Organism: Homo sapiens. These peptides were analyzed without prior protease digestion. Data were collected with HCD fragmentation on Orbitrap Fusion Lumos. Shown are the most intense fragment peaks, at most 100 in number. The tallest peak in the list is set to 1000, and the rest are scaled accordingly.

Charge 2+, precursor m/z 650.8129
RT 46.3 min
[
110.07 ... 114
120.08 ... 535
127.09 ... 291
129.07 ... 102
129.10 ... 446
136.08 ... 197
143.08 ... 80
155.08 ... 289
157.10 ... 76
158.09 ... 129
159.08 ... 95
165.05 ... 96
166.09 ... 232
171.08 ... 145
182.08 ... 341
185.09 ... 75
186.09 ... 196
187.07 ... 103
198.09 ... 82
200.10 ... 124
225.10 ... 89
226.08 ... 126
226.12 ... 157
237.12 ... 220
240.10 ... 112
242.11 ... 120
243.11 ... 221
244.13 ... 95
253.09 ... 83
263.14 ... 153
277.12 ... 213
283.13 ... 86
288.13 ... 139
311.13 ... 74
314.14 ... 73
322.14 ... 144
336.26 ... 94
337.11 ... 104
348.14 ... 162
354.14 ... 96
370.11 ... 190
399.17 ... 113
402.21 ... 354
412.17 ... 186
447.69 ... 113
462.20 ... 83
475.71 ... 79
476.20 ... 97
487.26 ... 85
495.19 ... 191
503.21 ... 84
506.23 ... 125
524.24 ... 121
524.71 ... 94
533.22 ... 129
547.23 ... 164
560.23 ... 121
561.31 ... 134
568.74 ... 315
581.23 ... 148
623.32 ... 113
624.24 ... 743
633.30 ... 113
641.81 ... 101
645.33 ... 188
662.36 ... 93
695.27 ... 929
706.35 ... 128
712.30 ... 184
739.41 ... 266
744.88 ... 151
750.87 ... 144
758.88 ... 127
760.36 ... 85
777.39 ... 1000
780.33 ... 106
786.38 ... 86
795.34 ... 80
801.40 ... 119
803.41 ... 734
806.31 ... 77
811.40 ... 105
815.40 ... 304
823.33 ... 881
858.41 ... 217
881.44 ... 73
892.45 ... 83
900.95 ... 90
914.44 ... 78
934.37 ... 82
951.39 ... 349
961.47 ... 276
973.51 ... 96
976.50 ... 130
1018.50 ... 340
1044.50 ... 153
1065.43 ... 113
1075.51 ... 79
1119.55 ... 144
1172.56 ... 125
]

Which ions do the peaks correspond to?
182.08: y1 +Y
283.13: y2 +T
524.24: y5 +PSG
561.31: b4
662.36: b5 +T
777.39: b6 +D
961.47: b8 +PS
1018.50: b9 +G
1119.55: b10 +T
322.14: y3-H2O
506.23: y5-H2O
645.33: b5-NH3
760.36: b6-NH3
641.81: precursor-H2O^2
136.08: Y immonium

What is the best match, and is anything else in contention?
RLYQTDPSGTY
Posterior probability: 99%

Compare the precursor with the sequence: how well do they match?
Theoretical m/z = 650.8120, thus error = +1.3 ppm.

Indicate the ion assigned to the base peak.
Ion b6 is the peak at m/z 777.39: the first 6 residues (RLYQTD), charge 1+.

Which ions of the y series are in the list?
y1, y2 and y5.

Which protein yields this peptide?
Proteasome subunit alpha-type 8 (PSMA8, Q8TAA3), residues 151 to 161; number of other genes with the same peptide: 1.